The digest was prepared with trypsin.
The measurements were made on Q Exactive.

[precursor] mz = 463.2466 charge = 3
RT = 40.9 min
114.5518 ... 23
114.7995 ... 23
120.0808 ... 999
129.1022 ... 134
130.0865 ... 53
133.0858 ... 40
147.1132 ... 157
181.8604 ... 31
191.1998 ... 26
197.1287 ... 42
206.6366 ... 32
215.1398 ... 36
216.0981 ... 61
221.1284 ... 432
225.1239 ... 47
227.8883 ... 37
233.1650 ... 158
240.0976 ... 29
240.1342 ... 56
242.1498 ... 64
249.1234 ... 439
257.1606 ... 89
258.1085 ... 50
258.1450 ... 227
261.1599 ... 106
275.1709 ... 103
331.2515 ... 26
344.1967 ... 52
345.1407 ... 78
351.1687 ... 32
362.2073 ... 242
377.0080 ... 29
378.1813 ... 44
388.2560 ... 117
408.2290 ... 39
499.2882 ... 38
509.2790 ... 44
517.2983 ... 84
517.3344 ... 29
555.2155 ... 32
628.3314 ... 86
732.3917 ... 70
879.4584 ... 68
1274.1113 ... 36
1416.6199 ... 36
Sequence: TFLFFSQEIQK
Probability correct: 0.99
Lower-ranked matches: none
Modified residues: none; Calculated mass: 1386.7184 Da; Bonds covered: 8 of 10; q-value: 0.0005; Order not fixed by the main ion series: T1-F2, S6-Q7
Fragment matches: 147.1132: y_1 +K, 275.1709: y_2 +Q, 388.2560: y_3 +I, 517.2983: y_4 +E, 732.3917: y_6 +SQ, 879.4584: y_7 +F, 249.1234: b_2 +TF, 362.2073: b_3 +L, 509.2790: b_4 +F, 129.1022: y_1-18, 130.0865: y_1-17, 257.1606: y_2-18, 258.1450: y_2-17, 499.2882: y_4-18, 628.3314: y_5-17, 344.1967: b_3-18, 221.1284: a_2, 216.0981: int(SQ), 233.1650: int(FL-28), 240.0976: int(QE-18), 242.1498: int(IQ), 258.1085: int(QE), 261.1599: int(FL), 345.1407: int(SQE), 408.2290: int(FLF), 120.0808: immonium F